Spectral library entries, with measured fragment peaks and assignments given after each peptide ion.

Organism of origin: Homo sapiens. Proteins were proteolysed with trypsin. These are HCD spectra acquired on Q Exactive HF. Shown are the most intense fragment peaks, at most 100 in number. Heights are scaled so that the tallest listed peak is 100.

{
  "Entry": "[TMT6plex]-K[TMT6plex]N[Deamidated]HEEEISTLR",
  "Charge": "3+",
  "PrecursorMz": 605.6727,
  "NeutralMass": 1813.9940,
  "productMz": [110.072,112.087,115.087,116.071,155.126,156.113,156.123,158.092,158.136,159.133,173.150,175.119,175.156,176.160,186.153,187.144,188.160,225.098,230.170,230.176,239.114,241.082,247.197,248.181,267.109,271.176,273.212,279.134,280.220,288.203,294.218,301.207,302.731,303.223,307.741,315.237,315.739,327.222,351.229,351.731,359.212,376.187,376.276,378.141,384.297,388.135,396.151,420.260,429.303,430.301,441.318,442.286,445.267,448.312,470.785,473.293,475.344,476.283,484.782,516.305,525.194,527.273,531.261,544.329,545.327,547.339,548.336,549.303,573.842,575.308,578.227,589.367,599.827,613.825,629.388,638.278,677.293,678.444,702.454,704.878,705.288,707.298,718.410,725.310,736.346,829.441,834.332,847.451,976.494,1051.474,1051.573,1052.472,1052.572,1054.479,1055.579,1069.525,1095.547,1096.530,1113.553,1228.582],
  "rel": [11,3,3,4,3,2,3,5,3,3,6,25,5,8,5,2,7,3,94,8,3,2,4,3,6,3,4,4,11,2,8,3,3,14,2,3,43,2,8,100,3,9,11,5,3,3,2,6,3,2,4,4,3,2,2,3,2,3,3,6,9,5,3,10,12,9,7,6,4,2,3,7,4,10,2,5,3,3,6,4,3,2,6,3,4,5,4,9,5,4,3,5,6,4,3,2,2,3,42,2],
  "ann": ["immonium H","immonium R-NH3","","","","","","y(1)-NH3","","","","y(1)","","","","","","","cleaved tag","","","","","","","y(2)-NH3","","","","y(2)","b(1) 2+","","","","","","","","","b(2) 2+","","","","internal HEE-H2O","","internal EEE","internal HEE","b(3) 2+","","","","","","","","","","y(4)","b(4) 2+","","internal HEEE","","","","","","","b(5) 2+","","","","y(5)","","b(6) 2+","","","","","b(2)","b(8)-H2O 2+","","","y(6)","","","y(7)-H2O","","y(7)","y(8)","","","","","","","","y(9)-H2O","y(9)-NH3","y(9)","y(10)"]
}
Estimated confidence: 99%